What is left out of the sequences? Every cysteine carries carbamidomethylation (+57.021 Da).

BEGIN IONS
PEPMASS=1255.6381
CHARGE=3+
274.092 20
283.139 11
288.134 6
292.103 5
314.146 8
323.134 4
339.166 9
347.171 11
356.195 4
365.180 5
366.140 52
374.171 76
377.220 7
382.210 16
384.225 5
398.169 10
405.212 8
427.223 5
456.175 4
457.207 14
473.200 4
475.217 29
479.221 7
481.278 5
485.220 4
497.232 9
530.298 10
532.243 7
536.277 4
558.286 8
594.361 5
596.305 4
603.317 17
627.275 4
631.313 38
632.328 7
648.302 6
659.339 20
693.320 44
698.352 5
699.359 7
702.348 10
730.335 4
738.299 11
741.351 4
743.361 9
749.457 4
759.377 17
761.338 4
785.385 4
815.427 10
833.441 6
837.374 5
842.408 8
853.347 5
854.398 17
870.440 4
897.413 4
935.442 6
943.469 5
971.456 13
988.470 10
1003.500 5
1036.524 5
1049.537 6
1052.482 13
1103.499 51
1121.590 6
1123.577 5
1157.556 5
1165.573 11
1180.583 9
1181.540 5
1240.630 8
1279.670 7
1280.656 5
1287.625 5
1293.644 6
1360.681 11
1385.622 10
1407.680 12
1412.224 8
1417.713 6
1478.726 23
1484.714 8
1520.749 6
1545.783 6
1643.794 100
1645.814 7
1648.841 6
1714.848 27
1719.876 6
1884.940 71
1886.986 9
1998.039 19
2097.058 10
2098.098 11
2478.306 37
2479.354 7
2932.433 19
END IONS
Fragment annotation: y3 = 365.180 | y4 = 479.221 | y7 = 833.441 | y10 = 1280.656 | y11 = 1417.713 | y13 = 1643.794 | y14 = 1714.848 | y16 = 1884.940 | y17 = 1998.039 | y18 = 2097.058 | y22 = 2478.306 | b5 = 558.286 | b6 = 659.339 | b8 = 815.427 | b12 = 1287.625 | b27 = 2932.433 | y3-H2O = 347.171 | b7-H2O = 698.352 | a5 = 530.298 | int PNA = 283.139 | int NQA = 314.146 | int LNQ = 356.195 | int PEF = 374.171 | int PNAV = 382.210 | int NAVV = 384.225 | int DPNA = 398.169 | int YQL = 405.212 | int QTQD = 473.200 | int PEFT = 475.217 | int PNAVV = 481.278 | int PEFTG = 532.243 | int PNAVVI = 594.361
Peptide call: ALPEFTGVQTQDPNAVVIGLAPEHFHYQLLNQAF
How sure: high, 90%
Mods: none; Formula: C174H258N44O50; Calculated monoisotopic mass: 3763.8998 Da; Precursor error: -2.0 ppm; Matched intensity: 45%; Protein match: Haloacid dehalogenase-like hydrolase domain-containing protein 2 (Hdhd2, Q3UGR5); Protein positions: 98-131; Species: Mus musculus; Peptide ends: one end was not made by the enzyme; Residues the ladder does not order: A1-F5, G7-V8, Q9-D12, P13-V16, G19-L20, P22-E23, F25-Y27, Q28-L30, Q32-F34

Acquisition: The sample was sourced from Mus musculus. The study asks how deficiency of insulin-degrading enzyme (IDE) affects protein homeostasis and the unfolded protein response in pancreatic beta cells. Islets from three IDE knockout and three wild-type non-obese diabetic (NOD) mice were compared by label-free proteomics, each sample injected three times. Recorded for this sample: strain: NOD; material: pancreatic islets. The peptides result from digestion with trypsin. The instrument used was timsTOF. Fragment peaks have been charge-reduced to 1+ wherever their charge could be determined.